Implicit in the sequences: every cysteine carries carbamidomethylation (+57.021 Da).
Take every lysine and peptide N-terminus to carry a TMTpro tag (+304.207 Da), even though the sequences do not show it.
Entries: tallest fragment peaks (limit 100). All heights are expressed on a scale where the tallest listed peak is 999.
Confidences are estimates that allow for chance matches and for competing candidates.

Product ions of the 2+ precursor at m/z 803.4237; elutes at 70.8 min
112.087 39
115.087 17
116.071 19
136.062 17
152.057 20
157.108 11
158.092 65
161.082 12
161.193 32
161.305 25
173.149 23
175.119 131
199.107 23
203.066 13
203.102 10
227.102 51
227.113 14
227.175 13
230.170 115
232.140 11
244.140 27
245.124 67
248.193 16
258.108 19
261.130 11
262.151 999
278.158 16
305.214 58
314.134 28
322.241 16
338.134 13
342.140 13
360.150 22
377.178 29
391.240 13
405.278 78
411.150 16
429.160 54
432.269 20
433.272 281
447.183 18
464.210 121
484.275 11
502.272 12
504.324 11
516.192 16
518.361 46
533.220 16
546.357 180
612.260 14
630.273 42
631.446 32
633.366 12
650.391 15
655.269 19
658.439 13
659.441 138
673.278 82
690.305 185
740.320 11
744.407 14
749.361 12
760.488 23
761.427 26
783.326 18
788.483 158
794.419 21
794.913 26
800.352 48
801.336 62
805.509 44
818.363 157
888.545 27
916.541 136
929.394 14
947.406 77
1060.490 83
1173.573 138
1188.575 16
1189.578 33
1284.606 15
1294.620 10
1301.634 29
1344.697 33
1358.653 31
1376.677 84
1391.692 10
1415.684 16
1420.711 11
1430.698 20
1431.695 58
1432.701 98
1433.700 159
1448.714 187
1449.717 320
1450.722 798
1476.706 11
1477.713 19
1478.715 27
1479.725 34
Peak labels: y2 (262.151), b1 (433.272), y6 (690.305), b2 (546.357), b4 (788.483), y7 (818.363), b3 (659.441), y10 (1173.573), b5 (916.541), y1 (175.119), y4 (464.210), y9 (1060.490), y6-NH3 (673.278), a1 (405.278), y8 (947.406), y2-NH3 (245.124), y1-NH3 (158.092), y7-NH3 (801.336), whole tag (305.214), int. PESD (429.160), int. PE (227.102), y7-H2O (800.352), a2 (518.361), imm. R-NH3 (112.087), b9 (1344.697), a3 (631.446), y3 (377.178), int. PES (314.134), y2-H2O (244.140), a5 (888.545), prec-NH3 2+ (794.913), int. PE-CO (199.107), a4 (760.488), y3-NH3 (360.150), prec-H2O 2+ (794.419), int. EQ (258.108), y4-NH3 (447.183), int. PESDS (516.192), y8-H2O (929.394), int. SD (203.066), int. LL (227.175), y1-H2O (157.108), int. LLEQ (484.275)
Possible peptides:
#1 QLLEQPESDSR	almost certain
Theoretical neutral mass: 1604.8331 Da
Share of listed intensity explained: 59%
Backbone bonds with an ion: 9 of 10
Protein: Utrophin (UTRN, P46939)

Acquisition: Source organism: Homo sapiens. Digested with trypsin. MS instrument: Orbitrap Exploris 480 | fragmentation: HCD.